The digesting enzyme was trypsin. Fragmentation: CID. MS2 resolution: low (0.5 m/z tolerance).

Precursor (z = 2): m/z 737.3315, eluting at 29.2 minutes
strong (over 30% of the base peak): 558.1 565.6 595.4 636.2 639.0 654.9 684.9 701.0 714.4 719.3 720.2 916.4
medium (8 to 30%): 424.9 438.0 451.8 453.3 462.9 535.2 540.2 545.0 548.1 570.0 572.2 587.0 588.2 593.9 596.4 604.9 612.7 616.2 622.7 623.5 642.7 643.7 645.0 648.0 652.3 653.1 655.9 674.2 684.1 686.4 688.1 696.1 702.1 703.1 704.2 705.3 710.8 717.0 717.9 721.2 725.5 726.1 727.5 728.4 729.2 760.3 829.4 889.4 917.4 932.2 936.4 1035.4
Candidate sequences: {"DGGDGGVSDPNQSIR": "90%"}
Mods: none | Chemical formula: C57H92N20O26 | Calculated monoisotopic mass: 1472.6492 Da | Matched intensity: 19% | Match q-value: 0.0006
Fragment ions:
| m/z | ion |
|---|---|
| 540.2 | b7-H2O |
| 558.1 | b7 |
| 565.6 | y11²⁺ |
| 714.4 | y6 |
| 728.4 | precursor-H2O²⁺ |
| 760.3 | b9 |
| 829.4 | y7 |
| 916.4 | y8 |
| 917.4 | y8 isotope |